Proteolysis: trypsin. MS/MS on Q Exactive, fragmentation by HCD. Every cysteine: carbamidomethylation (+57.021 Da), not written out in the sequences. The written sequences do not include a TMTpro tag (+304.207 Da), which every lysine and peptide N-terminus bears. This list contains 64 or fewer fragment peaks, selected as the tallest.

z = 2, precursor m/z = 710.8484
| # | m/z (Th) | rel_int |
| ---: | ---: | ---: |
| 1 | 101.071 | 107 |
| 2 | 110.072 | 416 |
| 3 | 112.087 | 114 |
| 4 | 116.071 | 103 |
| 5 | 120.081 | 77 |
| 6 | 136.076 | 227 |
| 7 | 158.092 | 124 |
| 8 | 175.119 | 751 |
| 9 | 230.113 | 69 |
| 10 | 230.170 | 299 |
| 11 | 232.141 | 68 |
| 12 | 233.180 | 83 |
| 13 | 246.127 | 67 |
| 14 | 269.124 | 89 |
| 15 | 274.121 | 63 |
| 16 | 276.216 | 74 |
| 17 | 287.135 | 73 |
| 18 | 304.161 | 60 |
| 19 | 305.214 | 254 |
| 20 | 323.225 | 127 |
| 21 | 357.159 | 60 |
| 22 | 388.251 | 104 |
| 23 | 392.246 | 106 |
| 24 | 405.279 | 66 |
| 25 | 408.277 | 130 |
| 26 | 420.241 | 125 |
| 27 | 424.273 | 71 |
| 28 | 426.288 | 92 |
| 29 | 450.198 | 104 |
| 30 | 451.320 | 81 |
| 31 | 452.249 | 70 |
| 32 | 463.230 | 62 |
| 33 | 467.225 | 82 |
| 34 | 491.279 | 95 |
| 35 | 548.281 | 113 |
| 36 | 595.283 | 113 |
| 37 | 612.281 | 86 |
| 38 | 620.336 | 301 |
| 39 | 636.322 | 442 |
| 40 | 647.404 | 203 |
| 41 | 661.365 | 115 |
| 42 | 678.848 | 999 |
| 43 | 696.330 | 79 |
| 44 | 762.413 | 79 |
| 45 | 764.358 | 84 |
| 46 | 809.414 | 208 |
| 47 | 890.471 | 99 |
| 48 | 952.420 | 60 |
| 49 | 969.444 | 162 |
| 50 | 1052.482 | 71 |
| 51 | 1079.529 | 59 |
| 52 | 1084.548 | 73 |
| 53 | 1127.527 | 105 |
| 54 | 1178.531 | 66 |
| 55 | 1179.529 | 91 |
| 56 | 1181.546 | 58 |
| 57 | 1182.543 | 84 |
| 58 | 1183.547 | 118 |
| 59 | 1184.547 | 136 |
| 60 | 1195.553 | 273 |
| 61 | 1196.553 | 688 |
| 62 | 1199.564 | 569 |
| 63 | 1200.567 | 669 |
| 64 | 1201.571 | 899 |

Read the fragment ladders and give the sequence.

The precursor m/z of 710.8484 at charge 2+ translates to a neutral mass of 1419.682 Da.

y ladder from the C-terminus, baseline water + proton = 19.018:
y1 175.119: +156.101 = R
y2 304.161: +129.042 = E
y3 467.225: +163.064 = Y
y4 595.283: +128.058 = Q
y5 696.330: +101.047 = T
y6 809.414: +113.084 = L/I
y7 969.444: +160.030 = C(+57.02)
Interval from the last y ion to the full peptide (MH+): 451.25 = M(+15.99) with the terminal +304.21

We read the b series from the N-terminus, starting from a proton (1.007):
b1 452.249: +451.242 = M(+15.99) with the terminal +304.21
b2 612.281: +160.032 = C(+57.02)

It matches M[+15.9949]CITQYER, which is 1419.681 Da by calculation. These steps cannot tell L from I.

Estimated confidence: 0.99
Ions assigned: 101.071 [imm Q], 112.087 [imm R-NH3], 136.076 [imm Y], 158.092 [y1-NH3], 175.119 [y1], 287.135 [y2-NH3], 304.161 [y2], 305.214 [tag ion], 450.198 [y3-NH3], 452.249 [b1], 467.225 [y3], 548.281 [b2-CH4SO], 595.283 [y4], 612.281 [b2], 661.365 [b3-CH4SO], 678.848 [precursor-CH4SO^2+], 696.330 [y5], 762.413 [b4-CH4SO], 809.414 [y6], 890.471 [b5-CH4SO], 952.420 [y7-NH3], 969.444 [y7]